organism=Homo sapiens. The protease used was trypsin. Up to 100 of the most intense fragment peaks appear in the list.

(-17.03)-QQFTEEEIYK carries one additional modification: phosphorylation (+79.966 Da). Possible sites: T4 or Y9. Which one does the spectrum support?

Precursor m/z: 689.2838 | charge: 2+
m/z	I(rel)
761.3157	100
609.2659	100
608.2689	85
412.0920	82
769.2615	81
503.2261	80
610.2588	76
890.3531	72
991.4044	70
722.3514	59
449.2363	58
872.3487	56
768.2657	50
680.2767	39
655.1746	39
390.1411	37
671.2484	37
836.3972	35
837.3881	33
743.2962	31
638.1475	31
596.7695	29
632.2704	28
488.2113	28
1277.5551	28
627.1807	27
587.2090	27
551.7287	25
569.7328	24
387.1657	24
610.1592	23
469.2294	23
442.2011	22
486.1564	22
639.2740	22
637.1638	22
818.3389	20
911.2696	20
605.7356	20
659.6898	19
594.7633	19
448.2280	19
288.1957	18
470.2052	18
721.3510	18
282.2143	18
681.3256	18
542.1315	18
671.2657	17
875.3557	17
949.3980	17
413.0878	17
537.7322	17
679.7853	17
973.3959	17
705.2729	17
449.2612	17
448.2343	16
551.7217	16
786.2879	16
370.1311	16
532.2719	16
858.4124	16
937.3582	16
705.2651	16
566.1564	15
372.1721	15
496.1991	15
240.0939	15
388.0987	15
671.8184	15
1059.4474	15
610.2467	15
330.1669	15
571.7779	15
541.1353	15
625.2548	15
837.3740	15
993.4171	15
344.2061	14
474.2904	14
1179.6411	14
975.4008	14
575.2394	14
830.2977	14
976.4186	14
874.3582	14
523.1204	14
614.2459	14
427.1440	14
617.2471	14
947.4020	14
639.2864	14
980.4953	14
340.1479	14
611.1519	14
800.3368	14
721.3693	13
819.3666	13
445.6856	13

The peptide is (-17.03)-QQFTEEEIY(+79.97)K; the site is Y9. Modification at Y9 explains y3 at 503.2261, y5 at 761.3157 and y6 at 890.3531; modification at T4 does not.

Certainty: 0.99
Assigned peaks:
ion	m/z
b2	240.0939
b3	387.1657
y2	390.1411
y6++	445.6856
b4-H2O	470.2052
b4	488.2113
y7++	496.1991
y3	503.2261
y8++	569.7328
b5	617.2471
y9-NH3++	625.2548
y4	632.2704
p-H2O++	680.2767
y5-H2O	743.2962
y5	761.3157
y6-H2O	872.3487
b7	875.3557
y6	890.3531
y7-H2O	973.3959
y7	991.4044